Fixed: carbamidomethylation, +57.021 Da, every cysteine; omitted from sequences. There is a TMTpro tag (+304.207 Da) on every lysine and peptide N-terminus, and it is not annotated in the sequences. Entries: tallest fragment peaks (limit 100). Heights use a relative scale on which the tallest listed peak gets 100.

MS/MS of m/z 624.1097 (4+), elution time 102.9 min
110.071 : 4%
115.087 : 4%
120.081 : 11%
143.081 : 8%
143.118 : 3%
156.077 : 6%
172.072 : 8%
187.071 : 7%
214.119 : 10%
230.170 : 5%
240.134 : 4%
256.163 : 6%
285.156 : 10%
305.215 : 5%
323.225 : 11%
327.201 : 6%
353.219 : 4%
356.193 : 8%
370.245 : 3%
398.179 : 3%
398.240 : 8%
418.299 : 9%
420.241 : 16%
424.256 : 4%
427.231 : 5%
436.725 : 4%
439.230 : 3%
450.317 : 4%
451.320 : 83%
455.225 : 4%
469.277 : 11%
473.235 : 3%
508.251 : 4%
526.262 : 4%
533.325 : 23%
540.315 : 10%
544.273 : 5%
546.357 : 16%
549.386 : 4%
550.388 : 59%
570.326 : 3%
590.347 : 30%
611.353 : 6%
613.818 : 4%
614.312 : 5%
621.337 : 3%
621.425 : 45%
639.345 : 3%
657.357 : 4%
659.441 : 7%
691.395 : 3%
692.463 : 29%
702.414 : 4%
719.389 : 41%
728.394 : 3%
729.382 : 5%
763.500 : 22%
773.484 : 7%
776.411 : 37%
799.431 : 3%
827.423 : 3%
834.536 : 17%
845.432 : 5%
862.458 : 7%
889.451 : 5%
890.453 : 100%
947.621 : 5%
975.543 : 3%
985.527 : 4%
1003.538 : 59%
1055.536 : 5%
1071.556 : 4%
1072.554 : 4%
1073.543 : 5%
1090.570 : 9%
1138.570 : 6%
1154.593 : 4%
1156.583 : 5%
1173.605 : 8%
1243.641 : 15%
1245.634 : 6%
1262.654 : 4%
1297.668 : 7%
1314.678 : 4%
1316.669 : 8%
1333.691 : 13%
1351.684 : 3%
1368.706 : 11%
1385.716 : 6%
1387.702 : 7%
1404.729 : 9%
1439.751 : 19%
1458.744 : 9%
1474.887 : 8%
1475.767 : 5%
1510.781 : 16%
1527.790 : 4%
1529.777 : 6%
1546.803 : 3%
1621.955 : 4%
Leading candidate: DIGEGNLSTAAAAALAAAAVK
Est. probability: 0.99
PTMs: only the fixed ones
Chemical formula: C96[13C]14H187N25[15N]4O35
Mass error: +0.1 ppm
Matched intensity: 67%
Backbone bonds with an ion: 19 of 20
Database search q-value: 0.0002
From protein: SWI/SNF related, matrix associated, actin dependent regulator of chromatin, subfamily c, member 2 (Smarcc2, D4A510)
Protein positions: 883-903
Ions assigned:
- y1, 451.320
- y2, 550.388
- y3, 621.425
- y4, 692.463
- y5, 763.500
- y6, 834.536
- y7, 947.621
- b1, 420.241
- b2, 533.325
- b3, 590.347
- b4, 719.389
- b5, 776.411
- b6, 890.453
- b7, 1003.538
- b8, 1090.570
- b10, 1262.654
- b11, 1333.691
- b12, 1404.729
- b13, 1475.767
- b14, 1546.803
- b7-18, 985.527
- b8-18, 1072.554
- b8-17, 1073.543
- b9-18, 1173.605
- b10-17, 1245.634
- b11-17, 1316.669
- b12-17, 1387.702
- b13-17, 1458.744
- b14-17, 1529.777
- a4, 691.395
- a6, 862.458
- a7, 975.543
- internal AA-28, 115.087
- internal AA, 143.081
- internal GN, 172.072
- internal GE, 187.071
- internal AAA, 214.119
- internal GNL, 285.156
- internal AAAL, 327.201
- intact tag, 305.215

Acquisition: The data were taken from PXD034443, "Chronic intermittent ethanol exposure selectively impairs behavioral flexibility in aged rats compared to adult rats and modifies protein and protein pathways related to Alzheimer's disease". The sample was prepared from Rattus norvegicus. The sample: material: hippocampus; time: young adult (8 weeks old at start); tmt mix: ethanol gavage and water gavage rats; fraction: 9. Peptides were generated by digestion with trypsin. The instrument in this experiment was Q Exactive HF.